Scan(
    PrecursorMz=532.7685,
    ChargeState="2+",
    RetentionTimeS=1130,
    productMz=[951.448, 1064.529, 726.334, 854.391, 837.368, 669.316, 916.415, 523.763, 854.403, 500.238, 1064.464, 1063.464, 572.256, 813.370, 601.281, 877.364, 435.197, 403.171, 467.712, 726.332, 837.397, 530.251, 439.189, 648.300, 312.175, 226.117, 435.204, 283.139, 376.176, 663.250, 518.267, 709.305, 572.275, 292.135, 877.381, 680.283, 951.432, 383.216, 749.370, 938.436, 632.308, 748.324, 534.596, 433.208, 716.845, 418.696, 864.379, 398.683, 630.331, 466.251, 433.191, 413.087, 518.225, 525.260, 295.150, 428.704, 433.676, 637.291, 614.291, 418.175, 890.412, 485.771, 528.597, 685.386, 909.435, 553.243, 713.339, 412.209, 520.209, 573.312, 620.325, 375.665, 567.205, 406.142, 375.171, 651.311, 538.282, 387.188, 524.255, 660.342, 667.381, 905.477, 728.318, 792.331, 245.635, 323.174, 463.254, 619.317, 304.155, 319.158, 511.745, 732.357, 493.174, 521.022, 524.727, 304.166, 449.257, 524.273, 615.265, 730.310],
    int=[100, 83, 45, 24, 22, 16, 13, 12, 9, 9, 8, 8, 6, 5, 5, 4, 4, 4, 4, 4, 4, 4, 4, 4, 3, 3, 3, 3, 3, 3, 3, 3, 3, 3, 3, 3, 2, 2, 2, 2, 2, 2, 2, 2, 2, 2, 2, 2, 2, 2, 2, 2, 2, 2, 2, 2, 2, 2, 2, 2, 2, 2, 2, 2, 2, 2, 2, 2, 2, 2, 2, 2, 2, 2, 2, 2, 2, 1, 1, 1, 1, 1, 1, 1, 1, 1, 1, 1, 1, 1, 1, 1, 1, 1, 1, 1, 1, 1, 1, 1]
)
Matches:
  LPQGPHMER, probability 99%
Elemental formula: C45H73N15O13S
Intensity explained: 62%
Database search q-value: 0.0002
Neutral mass: 1063.522 Da
Fragment annotation: PQ internal (226.117), PQG internal (283.139), y2 (304.166), y3-NH3 (418.175), y7-H2O 2+ (418.696), y3 (435.204), y8-NH3 2+ (467.712), prec-H2O 2+ (523.763), prec-NH3 2+ (524.255), y4 (572.256), b6 (630.331), y5-H2O (651.311), y5 (669.316), y6-NH3 (709.305), y6 (726.334), y7-NH3 (837.368), y7 (854.391), b8 (890.412), y8 (951.448), prec (1064.529)

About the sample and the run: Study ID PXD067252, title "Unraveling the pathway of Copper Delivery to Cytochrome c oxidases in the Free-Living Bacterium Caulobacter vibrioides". Sample from Caulobacter vibrioides NA1000. Protease: trypsin. The instrument in this experiment was timsTOF Pro.